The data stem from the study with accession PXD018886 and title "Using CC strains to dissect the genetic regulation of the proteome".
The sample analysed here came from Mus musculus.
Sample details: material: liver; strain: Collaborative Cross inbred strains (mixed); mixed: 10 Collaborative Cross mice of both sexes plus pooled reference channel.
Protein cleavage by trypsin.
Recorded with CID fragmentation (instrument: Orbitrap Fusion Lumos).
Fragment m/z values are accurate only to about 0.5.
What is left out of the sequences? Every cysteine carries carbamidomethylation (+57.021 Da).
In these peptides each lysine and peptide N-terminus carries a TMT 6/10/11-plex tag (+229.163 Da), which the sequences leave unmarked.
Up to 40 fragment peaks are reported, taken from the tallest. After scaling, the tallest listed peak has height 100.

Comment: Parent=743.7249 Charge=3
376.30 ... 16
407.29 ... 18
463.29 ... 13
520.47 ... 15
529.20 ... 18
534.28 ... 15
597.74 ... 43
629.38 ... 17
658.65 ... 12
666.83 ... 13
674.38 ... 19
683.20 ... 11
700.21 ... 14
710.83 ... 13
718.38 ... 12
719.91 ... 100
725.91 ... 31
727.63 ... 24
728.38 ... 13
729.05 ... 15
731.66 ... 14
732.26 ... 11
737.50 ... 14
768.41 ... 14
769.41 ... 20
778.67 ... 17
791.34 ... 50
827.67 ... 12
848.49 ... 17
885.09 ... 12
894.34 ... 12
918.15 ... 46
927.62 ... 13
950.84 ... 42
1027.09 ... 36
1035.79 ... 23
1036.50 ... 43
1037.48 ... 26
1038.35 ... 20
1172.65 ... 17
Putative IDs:
- VLQLTSWDEDAWASK + a sodium ion in place of a proton (+21.982 Da) (site open) (good, 90%)
Neutral mass: 2228.153 Da
Assigned peaks: 376.30 is y1, 463.29 is y2, 534.28 is y3, 791.34 is y5, 894.34 is y13²⁺, 950.84 is y14²⁺, 719.91 is b10²⁺, 848.49 is b12²⁺, 927.62 is b14²⁺, 710.83 is b10-H2O²⁺, 520.47 is b7-H2O²⁺ or y7-H2O²⁺, 529.20 is y7²⁺ or b7²⁺, 1172.65 is b8 or y8